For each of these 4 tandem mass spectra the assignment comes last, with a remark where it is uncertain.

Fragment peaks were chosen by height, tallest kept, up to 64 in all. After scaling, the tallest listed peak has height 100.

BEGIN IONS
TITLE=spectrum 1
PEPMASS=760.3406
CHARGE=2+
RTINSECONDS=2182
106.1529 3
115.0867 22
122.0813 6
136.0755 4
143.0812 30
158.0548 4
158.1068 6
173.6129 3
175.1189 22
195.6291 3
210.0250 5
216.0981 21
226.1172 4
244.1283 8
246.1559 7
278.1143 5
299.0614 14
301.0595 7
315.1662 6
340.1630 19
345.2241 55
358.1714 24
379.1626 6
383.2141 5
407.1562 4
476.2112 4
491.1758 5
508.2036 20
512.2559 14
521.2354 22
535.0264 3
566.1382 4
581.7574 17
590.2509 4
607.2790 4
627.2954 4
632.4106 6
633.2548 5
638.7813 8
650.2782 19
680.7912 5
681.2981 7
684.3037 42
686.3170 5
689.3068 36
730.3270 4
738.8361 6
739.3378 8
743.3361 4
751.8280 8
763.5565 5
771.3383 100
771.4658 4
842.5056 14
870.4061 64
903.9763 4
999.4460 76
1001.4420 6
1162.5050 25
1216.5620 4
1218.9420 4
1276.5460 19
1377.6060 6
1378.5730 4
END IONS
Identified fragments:
771.34	y(7)
999.45	y(9)
870.41	y(8)
684.30	y(6)
689.31	y(12) 2+
143.08	b(1)
1162.51	y(10)
358.17	b(3)
521.24	b(4)
175.12	y(1)
115.09	a(1)
216.10	int(TN)
508.20	int(TNYE)
340.16	b(3)-H2O
1276.55	y(11)
650.28	b(5)
581.76	y(10) 2+
512.26	y(4)
638.78	y(11) 2+
751.83	p-NH3 2+
244.13	b(2)
246.16	y(2)
681.30	y(12)-NH3 2+ iso1
379.16	int(TNY)
1377.61	y(12)
278.11	int(NY)
633.25	b(5)-NH3
680.79	y(12)-NH3 2+
383.21	y(3)
226.12	b(2)-H2O
136.08	Imm-Y
407.16	int(NYE)
Match: [+43.0058]-VTNYEVSGDEHAR
Posterior probability: 0.85
Bond coverage: 11 of 12; From protein: Photosystem I-associated linker protein CpcL (cpcL, P74625); Organism: Synechocystis sp.; Order taken from the database: G8-D9

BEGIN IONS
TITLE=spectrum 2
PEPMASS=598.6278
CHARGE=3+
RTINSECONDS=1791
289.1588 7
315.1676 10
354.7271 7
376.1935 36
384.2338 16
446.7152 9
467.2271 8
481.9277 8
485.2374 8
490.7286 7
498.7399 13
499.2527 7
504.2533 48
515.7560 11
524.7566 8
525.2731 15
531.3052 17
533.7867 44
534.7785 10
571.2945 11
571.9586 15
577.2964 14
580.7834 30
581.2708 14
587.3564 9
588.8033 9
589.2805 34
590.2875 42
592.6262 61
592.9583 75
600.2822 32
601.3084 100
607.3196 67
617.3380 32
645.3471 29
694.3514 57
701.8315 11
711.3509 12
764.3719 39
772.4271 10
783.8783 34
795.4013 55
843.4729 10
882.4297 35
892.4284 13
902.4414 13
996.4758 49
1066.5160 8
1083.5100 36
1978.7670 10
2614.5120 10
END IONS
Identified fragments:
592.96	p-NH3 3+
592.63	p-H2O 3+
504.25	y(4)
764.37	y(6)
376.19	y(3)
589.28	b(9) 2+
617.34	y(5)
645.35	b(5)
531.31	b(4)
384.23	b(3)
577.30	p-CH4SO 3+
902.44	b(7)
892.43	y(7)
515.76	b(8) 2+
446.72	y(7) 2+
289.16	y(2)
Match: RQVFNEQQM[+15.9949]IQSNR
Posterior probability: 0.99
Bond coverage: 9 of 13; From protein: Photosystem I-associated linker protein CpcL (cpcL, P74625); Organism: Synechocystis sp.; Order taken from the database: R1-V3, E6-Q7, N13-R14

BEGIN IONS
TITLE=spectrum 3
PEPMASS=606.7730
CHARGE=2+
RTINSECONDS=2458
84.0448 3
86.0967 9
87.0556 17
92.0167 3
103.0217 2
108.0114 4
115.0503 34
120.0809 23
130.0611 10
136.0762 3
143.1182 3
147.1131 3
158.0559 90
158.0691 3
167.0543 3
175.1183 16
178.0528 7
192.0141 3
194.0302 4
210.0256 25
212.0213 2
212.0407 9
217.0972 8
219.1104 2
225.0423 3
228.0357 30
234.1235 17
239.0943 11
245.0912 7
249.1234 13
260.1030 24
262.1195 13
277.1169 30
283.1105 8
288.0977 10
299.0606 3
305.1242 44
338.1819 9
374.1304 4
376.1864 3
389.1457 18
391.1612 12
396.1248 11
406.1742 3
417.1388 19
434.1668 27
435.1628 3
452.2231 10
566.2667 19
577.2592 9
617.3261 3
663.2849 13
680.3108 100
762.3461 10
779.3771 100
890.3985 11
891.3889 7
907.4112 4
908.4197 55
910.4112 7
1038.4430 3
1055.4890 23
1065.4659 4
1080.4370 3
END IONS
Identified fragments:
680.31	y(5)
779.38	y(6)
158.06	b(1)
908.42	y(7)
305.12	b(2)
277.12	int(FE)
434.17	b(3)
120.08	Imm-F
1055.49	y(8)
417.14	b(3)-NH3
566.27	y(4)
87.06	Imm-N
175.12	y(1)
249.12	int(FE-CO)
663.28	y(5)-NH3
130.06	a(1)
288.10	b(2)-NH3
762.35	y(6)-NH3
452.22	y(3)
338.18	y(2)
891.39	y(7)-NH3
84.04	Imm-E-H2O
136.08	Imm-Y
376.19	int(FEV)
406.17	a(3)
Match: [+43.0058]-NFEVNNNYR
Posterior probability: 0.80

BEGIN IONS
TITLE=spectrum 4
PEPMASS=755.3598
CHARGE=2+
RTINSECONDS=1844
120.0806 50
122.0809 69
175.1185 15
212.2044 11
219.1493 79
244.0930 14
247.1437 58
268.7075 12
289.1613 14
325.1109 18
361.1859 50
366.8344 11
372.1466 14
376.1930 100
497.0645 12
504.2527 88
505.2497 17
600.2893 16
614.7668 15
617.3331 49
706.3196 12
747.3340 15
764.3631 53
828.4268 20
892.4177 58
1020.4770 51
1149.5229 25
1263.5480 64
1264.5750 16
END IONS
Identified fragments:
376.19	y(3)
504.25	y(4)
219.15	a(2)
892.42	y(7)
247.14	b(2)
764.36	y(6)
1020.48	y(8)
361.19	b(3)
120.08	Imm-F
617.33	y(5)
1149.52	y(9)
828.43	y(7)-CH4SO
747.33	y(6)-NH3
175.12	y(1)
289.16	y(2)
244.09	int(NE)
Match: VFNEQQM[+15.9949]IQSNR
Posterior probability: 0.99
Bond coverage: 10 of 11; From protein: Photosystem I-associated linker protein CpcL (cpcL, P74625); Organism: Synechocystis sp.; Order taken from the database: V1-F2

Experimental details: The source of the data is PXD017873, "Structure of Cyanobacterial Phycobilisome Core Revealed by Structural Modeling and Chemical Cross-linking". The sample comes from Synechocystis sp. PCC 6803 substr. GT-S. The study aims to model the structure of the cyanobacterial phycobilisome core and its coupling to the photosystems. Isolated phycobilisome core preparations were cross-linked with an isotope-coded cross-linker, and the cross-links were identified by mass spectrometry. The cross-link restraints were combined with homology modeling. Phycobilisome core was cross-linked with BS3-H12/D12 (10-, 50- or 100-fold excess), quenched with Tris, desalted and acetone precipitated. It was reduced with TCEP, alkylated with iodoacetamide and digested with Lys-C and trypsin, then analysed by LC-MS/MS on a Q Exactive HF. Sample conditions: treatment: BS3 chemical cross-linking. Peptides were generated by digestion with trypsin. Acquisition instrument: Q Exactive HF.